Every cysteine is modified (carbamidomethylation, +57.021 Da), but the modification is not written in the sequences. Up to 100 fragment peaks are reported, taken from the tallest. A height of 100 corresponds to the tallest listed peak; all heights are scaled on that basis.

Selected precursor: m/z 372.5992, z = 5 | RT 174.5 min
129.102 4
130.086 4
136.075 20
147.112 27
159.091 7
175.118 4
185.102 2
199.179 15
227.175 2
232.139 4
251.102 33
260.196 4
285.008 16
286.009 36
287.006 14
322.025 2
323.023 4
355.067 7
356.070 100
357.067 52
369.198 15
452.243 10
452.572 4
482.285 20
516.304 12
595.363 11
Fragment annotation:
* 175.118 = y1 +R
* 232.139 = y2 +G
* 369.198 = y3 +H
* 185.102 = y3^2
* 482.285 = y4 +L
* 595.363 = y5 +I
* 516.304 = y8^2 +HWL
* 452.243 = y11^3 +DAH
* 251.102 = a2
* 136.075 = imm Y
* 159.091 = imm W
Peptide: DYLLDAHHWLILHGR (confidence 99%)
Chemical formula: C87H127N25O21 | Calculated mass: 1857.9638 Da | Error: -2.3 ppm | Bond coverage: 7 of 14 | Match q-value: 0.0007 | Source protein: Endonuclease III (nth, Q88NW2) | Observed mass: 1857.960 Da | Residues whose order the peaks leave open: D1-L4, D5-H7, H8-L10

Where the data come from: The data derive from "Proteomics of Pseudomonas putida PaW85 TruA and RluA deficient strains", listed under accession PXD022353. Taxonomy: Pseudomonas putida KT2440. Experimental condition: strain: PaW85 (KT2440 isogenic); material: whole cells; genotype: rluA deletion; medium: M9 glucose + casamino acids; time: mid-log phase. Protease for the digest: trypsin. Instrument: LTQ Orbitrap XL.